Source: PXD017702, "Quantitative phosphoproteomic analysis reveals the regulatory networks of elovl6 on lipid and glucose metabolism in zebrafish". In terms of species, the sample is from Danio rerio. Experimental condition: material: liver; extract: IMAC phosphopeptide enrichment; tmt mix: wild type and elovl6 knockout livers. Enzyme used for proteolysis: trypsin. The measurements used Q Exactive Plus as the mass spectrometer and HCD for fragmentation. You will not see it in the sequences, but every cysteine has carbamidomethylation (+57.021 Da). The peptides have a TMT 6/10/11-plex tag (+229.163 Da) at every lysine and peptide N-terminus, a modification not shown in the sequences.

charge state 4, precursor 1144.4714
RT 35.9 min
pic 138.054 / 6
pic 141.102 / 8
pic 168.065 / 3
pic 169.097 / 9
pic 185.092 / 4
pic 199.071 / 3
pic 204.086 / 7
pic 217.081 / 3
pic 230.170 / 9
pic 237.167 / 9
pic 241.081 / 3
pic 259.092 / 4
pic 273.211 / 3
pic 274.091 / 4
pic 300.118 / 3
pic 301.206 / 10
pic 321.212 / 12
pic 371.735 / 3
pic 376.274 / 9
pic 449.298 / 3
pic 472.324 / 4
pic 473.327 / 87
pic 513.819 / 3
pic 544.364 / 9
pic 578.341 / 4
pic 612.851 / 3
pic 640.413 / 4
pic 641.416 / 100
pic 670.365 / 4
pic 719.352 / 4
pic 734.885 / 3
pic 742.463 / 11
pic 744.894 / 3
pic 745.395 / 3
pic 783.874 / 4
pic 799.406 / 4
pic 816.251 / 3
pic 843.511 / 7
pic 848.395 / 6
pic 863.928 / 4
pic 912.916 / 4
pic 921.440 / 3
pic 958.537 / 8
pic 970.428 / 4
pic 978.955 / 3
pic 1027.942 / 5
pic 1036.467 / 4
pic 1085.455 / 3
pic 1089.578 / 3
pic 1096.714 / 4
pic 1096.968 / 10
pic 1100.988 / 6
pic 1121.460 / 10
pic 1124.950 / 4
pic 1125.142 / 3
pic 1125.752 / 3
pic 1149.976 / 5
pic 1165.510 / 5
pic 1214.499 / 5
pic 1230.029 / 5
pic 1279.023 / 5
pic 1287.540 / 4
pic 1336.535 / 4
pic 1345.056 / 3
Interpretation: APAAKEES[Phospho]DEEEDDDEEEDDS[Phospho]EEEEM[Oxidation]DTTPAPK
Match probability: 90%
Formula: C170[13C]12H281N38[15N]3O89P2S | Organism: Danio rerio | Stretches of unproven order: P2-K5, S8-D9, D20-M26
Peaks accounted for:
pic 138.054 / 6 "?"
pic 141.102 / 8 "int PA-CO"
pic 168.065 / 3 "?"
pic 169.097 / 9 "int PA"
pic 185.092 / 4 "?"
pic 199.071 / 3 "int DT-H2O"
pic 204.086 / 7 "?"
pic 217.081 / 3 "int DT"
pic 230.170 / 9 "intact tag"
pic 237.167 / 9 "y2 2+"
pic 241.081 / 3 "int EE-H2O"
pic 259.092 / 4 "int EE"
pic 273.211 / 3 "a1"
pic 274.091 / 4 "?"
pic 300.118 / 3 "?"
pic 301.206 / 10 "b1"
pic 321.212 / 12 "y4 2+"
pic 371.735 / 3 "y5 2+"
pic 376.274 / 9 "y1"
pic 449.298 / 3 "b5 2+"
pic 472.324 / 4 "?"
pic 473.327 / 87 "y2"
pic 513.819 / 3 "b6 2+"
pic 544.364 / 9 "y3"
pic 578.341 / 4 "b7 2+"
pic 612.851 / 3 "b8-H3PO4 2+"
pic 640.413 / 4 "?"
pic 641.416 / 100 "y4"
pic 670.365 / 4 "b9-H3PO4 2+"
pic 719.352 / 4 "b9 2+"
pic 734.885 / 3 "b10-H3PO4 2+"
pic 742.463 / 11 "y5"
pic 744.894 / 3 "?"
pic 745.395 / 3 "?"
pic 783.874 / 4 "b10 2+"
pic 799.406 / 4 "b11-H3PO4 2+"
pic 816.251 / 3 "?"
pic 843.511 / 7 "y6"
pic 848.395 / 6 "b11 2+"
pic 863.928 / 4 "b12-H3PO4 2+"
pic 912.916 / 4 "b12 2+"
pic 921.440 / 3 "b13-H3PO4 2+"
pic 958.537 / 8 "y7"
pic 970.428 / 4 "b13 2+"
pic 978.955 / 3 "b14-H3PO4 2+"
pic 1027.942 / 5 "b14 2+"
pic 1036.467 / 4 "b15-H3PO4 2+"
pic 1085.455 / 3 "b15 2+"
pic 1089.578 / 3 "?"
pic 1096.714 / 4 "?"
pic 1096.968 / 10 "?"
pic 1100.988 / 6 "b16-H3PO4 2+"
pic 1121.460 / 10 "?"
pic 1124.950 / 4 "?"
pic 1125.142 / 3 "?"
pic 1125.752 / 3 "?"
pic 1149.976 / 5 "b16 2+"
pic 1165.510 / 5 "b17-H3PO4 2+"
pic 1214.499 / 5 "b17 2+"
pic 1230.029 / 5 "b18-H3PO4 2+"
pic 1279.023 / 5 "b18 2+"
pic 1287.540 / 4 "b19-H3PO4 2+"
pic 1336.535 / 4 "b19 2+"
pic 1345.056 / 3 "b20-H3PO4 2+"